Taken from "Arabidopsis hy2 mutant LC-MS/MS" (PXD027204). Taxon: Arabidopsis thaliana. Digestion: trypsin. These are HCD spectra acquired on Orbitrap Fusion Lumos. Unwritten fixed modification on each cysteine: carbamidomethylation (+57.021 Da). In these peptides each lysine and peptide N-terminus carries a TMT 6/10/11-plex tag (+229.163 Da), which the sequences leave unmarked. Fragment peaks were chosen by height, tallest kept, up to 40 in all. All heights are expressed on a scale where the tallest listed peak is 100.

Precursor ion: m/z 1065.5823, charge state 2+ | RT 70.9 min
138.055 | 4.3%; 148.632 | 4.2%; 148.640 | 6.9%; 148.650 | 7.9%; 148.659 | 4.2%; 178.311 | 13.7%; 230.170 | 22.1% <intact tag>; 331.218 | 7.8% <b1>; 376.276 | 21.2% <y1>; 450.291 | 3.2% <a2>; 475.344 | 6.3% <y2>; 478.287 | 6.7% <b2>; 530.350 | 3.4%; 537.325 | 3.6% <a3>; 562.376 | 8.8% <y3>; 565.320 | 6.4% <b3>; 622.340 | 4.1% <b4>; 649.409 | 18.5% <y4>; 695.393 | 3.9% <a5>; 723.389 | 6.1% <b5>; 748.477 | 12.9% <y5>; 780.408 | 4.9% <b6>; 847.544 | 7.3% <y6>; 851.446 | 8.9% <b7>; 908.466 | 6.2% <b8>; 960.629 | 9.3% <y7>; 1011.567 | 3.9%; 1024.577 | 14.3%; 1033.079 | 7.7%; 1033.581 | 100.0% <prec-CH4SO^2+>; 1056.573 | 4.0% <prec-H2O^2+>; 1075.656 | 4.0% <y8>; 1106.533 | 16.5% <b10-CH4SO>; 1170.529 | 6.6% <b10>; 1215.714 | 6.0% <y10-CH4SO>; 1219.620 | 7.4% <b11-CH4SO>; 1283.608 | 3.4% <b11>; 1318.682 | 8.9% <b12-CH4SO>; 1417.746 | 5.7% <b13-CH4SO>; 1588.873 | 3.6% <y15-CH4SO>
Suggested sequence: TFSGTGAGM[Oxidation]DIVVSSVK
Confidence in the match: high
PTMs: oxidation on M9 | Molecular formula: C87[13C]8H158N20[15N]2O30S | Monoisotopic mass: 2129.1444 Da | Mass error: +2.6 ppm | Explained intensity: 83% | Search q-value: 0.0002 | Order not shown by the fragments: none